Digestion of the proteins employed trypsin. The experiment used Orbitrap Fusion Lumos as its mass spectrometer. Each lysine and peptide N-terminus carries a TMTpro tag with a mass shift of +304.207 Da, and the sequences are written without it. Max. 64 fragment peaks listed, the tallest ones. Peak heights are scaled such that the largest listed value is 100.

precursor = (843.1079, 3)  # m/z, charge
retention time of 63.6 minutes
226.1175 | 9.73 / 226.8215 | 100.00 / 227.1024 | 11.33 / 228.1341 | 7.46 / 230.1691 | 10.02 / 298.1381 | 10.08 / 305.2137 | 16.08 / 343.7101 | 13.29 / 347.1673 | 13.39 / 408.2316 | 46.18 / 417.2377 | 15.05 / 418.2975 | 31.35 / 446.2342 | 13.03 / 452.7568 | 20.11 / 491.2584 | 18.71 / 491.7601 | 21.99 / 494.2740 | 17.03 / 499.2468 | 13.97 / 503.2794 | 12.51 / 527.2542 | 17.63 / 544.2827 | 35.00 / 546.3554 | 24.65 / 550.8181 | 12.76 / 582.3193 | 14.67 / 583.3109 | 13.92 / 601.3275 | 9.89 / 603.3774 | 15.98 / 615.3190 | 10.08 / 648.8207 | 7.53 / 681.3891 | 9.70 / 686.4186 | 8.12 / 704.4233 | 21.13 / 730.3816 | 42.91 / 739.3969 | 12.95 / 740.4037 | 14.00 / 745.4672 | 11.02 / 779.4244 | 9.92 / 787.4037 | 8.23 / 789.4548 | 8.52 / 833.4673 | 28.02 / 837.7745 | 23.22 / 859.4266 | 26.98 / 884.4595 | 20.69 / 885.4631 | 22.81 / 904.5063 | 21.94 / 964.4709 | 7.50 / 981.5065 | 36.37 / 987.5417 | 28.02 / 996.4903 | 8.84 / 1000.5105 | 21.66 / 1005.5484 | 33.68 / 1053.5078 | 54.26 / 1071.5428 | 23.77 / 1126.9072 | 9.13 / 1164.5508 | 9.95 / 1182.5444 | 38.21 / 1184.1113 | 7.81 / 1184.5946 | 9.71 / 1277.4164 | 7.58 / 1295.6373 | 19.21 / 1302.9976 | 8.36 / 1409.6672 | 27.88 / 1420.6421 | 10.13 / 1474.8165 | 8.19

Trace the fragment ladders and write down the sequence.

The precursor at m/z 843.1079, charge 3+, has a neutral mass of 2526.302 Da.

y ions, from the C-terminus, starting at water plus a proton (19.018):
y 347.1673: +328.1495 = an unresolved gap
y 446.2342: +99.0669 = V
y 730.3816: +284.1474 = possibly Q + R (order not shown)
y 859.4266: +129.0450 = E
y 996.4903: +137.0637 = H
y 1053.5078: +57.0175 = G
y 1182.5444: +129.0366 = E
y 1295.6373: +113.0929 = L/I
y 1409.6672: +114.0299 = N
Step from the last y ion to MH+: 1117.64 = an unresolved gap

b ions, from the N-terminus, starting at a proton (1.007):
b1 418.2975: +417.2902 = L/I with the terminal +304.21
b2 546.3554: +128.0579 = Q
b3 603.3774: +57.0220 = G
b4 704.4233: +101.0459 = T
b5 833.4673: +129.0440 = E
b6 904.5063: +71.0390 = A
b7 1005.5484: +101.0421 = T
b 1474.8165: +469.2681 = an unresolved gap

Joining the ladders at b 1005.5484 and y 1409.6672: 113.10 = L/I

Partial sequence: LQGTEATLNLEGHE[284.1474 Da]V[328.1495 Da]. I and L are not distinguished.

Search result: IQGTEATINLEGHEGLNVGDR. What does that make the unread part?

GLN weighs 284.148, for the gap of 284.1474.
GDR weighs 328.150, for the gap of 328.1495.
Whole peptide: calculated 2526.300 Da, measured 2526.302.

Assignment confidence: 99%
Identified fragments: 228.1341: int IN, 305.2137: cleaved tag, 347.1673: y3, 418.2975: b1, 446.2342: y4, 527.2542: y10++, 546.3554: b2, 603.3774: b3, 686.4186: b4-H2O, 704.4233: b4, 730.3816: y7, 833.4673: b5, 859.4266: y8, 904.5063: b6, 987.5417: b7-H2O, 996.4903: y9, 1005.5484: b7, 1053.5078: y10, 1164.5508: y11-H2O, 1182.5444: y11, 1295.6373: y12, 1409.6672: y13, 1474.8165: b11